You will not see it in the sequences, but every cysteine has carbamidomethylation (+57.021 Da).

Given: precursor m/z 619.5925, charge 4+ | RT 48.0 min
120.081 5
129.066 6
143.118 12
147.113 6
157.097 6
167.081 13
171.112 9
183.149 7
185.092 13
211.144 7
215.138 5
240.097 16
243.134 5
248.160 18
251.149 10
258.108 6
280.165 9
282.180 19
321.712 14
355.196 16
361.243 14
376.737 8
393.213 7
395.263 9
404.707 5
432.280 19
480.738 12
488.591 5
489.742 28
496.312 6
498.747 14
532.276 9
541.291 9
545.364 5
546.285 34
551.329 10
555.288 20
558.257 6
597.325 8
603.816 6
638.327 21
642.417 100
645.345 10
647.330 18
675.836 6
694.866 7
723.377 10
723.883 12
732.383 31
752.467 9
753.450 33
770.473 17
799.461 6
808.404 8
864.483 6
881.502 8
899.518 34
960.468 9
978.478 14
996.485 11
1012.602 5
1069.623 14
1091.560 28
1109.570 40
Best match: LHGSHLYTSLPSLGLEQPLALTK
P(correct): 99%
Next best: none
Molecular formula: C113H183N29O33 | Mass error: -5.0 ppm | Species: Homo sapiens | Residues whose order the peaks leave open: L1-H2, G3-L6, T8-S9
Ion assignments:
mz,ion
147.113,y_1
248.160,y_2
361.243,y_3
432.280,y_4
545.364,y_5
642.417,y_6
321.712,y_6^2+
770.473,y_7
899.518,y_8
1012.602,y_9
1069.623,y_10
251.149,b_2
645.345,b_6
808.404,b_7
404.707,b_7^2+
996.485,b_9
498.747,b_9^2+
1109.570,b_10
555.288,b_10^2+
603.816,b_11^2+
647.330,b_12^2+
732.383,b_14^2+
488.591,b_14^3+
752.467,y_7-H2O
753.450,y_7-NH3
376.737,y_7-H2O^2+
881.502,y_8-H2O
978.478,b_9-H2O
489.742,b_9-H2O^2+
1091.560,b_10-H2O
546.285,b_10-H2O^2+
638.327,b_12-H2O^2+
694.866,b_13-H2O^2+
723.377,b_14-H2O^2+
143.118,internal LG-CO
157.097,internal PS-CO
167.081,internal PS-H2O
171.112,internal LG
183.149,internal LP-CO
185.092,internal PS
211.144,internal LP
215.138,internal LT
240.097,internal EQ-H2O
243.134,internal LE
258.108,internal EQ
282.180,internal PLA
355.196,internal PSLG
395.263,internal PLAL
496.312,internal PLALT
597.325,internal PSLGLE
723.883,b_14-H2O^2+ M+1

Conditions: The sample material stems from Homo sapiens. Which fragmentation method? HCD.